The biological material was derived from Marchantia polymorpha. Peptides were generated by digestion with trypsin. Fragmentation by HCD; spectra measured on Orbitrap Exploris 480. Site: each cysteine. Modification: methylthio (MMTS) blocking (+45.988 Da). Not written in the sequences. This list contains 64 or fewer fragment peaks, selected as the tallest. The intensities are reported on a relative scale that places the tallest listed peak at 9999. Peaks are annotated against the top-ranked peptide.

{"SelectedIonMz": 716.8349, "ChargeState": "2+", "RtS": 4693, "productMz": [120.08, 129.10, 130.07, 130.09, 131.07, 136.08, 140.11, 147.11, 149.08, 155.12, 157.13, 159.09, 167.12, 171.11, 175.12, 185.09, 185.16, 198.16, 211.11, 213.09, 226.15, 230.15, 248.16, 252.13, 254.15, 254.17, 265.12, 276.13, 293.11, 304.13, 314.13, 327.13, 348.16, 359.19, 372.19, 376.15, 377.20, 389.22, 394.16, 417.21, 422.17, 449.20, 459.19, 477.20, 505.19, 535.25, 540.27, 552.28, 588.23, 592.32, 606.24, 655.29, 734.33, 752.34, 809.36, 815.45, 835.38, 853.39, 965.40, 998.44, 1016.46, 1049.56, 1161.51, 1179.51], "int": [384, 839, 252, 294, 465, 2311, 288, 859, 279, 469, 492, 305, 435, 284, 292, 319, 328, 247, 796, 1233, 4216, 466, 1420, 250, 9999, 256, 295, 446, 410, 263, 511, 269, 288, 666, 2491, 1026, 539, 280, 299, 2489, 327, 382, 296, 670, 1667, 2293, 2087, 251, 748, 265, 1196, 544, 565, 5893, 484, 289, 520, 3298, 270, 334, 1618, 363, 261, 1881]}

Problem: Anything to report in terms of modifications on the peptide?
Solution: Yes, the peptide is modified: an acetaldehyde adduct on the N-terminus.

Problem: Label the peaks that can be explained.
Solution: 147.11 = y1; 248.16 = y2; 377.20 = y3; 540.27 = y4; 655.29 = y5; 752.34 = y6; 853.39 = y7; 1016.46 = y8; 1179.51 = y9; 140.11 = b1; 254.15 = b2; 417.21 = b3; 129.10 = y1-H2O; 130.09 = y1-NH3; 230.15 = y2-H2O; 359.19 = y3-H2O; 734.33 = y6-H2O; 835.38 = y7-H2O; 998.44 = y8-H2O; 1161.51 = y9-H2O; 226.15 = a2; 389.22 = a3; 185.09 = internal PD-CO; 213.09 = internal PD; 265.12 = internal YT; 293.11 = internal YE; 314.13 = internal TPD; 327.13 = internal YY; 376.15 = internal PDY; 394.16 = internal YET; 477.20 = internal YTPD; 505.19 = internal PDYE; 606.24 = internal PDYET; 136.08 = Y immonium

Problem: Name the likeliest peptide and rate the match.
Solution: (+26)-LNYYTPDYETK
Probability correct: 85%
Other candidates: none close

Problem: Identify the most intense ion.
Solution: m/z 254.15 is b2: the first 2 residues (LN), charge 1+.

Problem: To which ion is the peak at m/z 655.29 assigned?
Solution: m/z 655.29 is assigned as y5, that is, the last 5 residues (DYETK), charge 1+.

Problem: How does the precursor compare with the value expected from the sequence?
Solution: Since the calculated m/z is 716.8352, the error works out to -0.4 ppm.

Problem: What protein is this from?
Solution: Ribulose bisphosphate carboxylase large chain (rbcL, X2KVH6), residues 22 to 32 (other genes whose proteins hold it: 1).